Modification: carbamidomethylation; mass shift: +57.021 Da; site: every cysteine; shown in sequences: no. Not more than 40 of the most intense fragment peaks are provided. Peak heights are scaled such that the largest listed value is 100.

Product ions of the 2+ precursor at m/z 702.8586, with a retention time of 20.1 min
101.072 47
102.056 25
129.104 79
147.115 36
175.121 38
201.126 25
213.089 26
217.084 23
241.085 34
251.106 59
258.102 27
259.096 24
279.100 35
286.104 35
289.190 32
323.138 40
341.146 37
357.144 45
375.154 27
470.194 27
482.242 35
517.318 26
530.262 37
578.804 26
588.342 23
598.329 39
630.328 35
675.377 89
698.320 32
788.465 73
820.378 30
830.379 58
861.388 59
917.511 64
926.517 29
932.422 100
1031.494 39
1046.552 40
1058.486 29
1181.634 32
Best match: ETQEEISAEVAAK
Probability: 0.99
Runners-up: none found
Modified residues: none; Elemental formula: C58H97N15O25; Explained intensity: 40%; Backbone bonds with an ion: 7 of 12; From protein: Putative RNA-binding protein Luc7-like 2 (LUC7L2, Q9Y383); Position in protein: 110-122; Taxon: Homo sapiens; Neutral mass: 1403.703 Da
Matched peaks:
ion	m/z
Imm-Q	101.072
a1	102.056
y1-H2O	129.104
y1	147.115
y2-NH3	201.126
b2-H2O	213.089
y3	289.190
b3-H2O	341.146
b4-H2O	470.194
y11-H2O++	578.804
y6	588.342
y7	675.377
y8	788.465
y9	917.511
y10	1046.552

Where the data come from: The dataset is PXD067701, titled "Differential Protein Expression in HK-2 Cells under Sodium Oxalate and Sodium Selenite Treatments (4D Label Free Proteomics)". The material is from Homo sapiens. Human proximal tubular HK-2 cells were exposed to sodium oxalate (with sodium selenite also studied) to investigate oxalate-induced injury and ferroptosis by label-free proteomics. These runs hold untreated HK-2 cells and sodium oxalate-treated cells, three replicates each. Sample details: strain: HK-2; material: cells; treatment: sodium oxalate. Digest: trypsin. Instrument used: Q Exactive. Fragmentation used: HCD.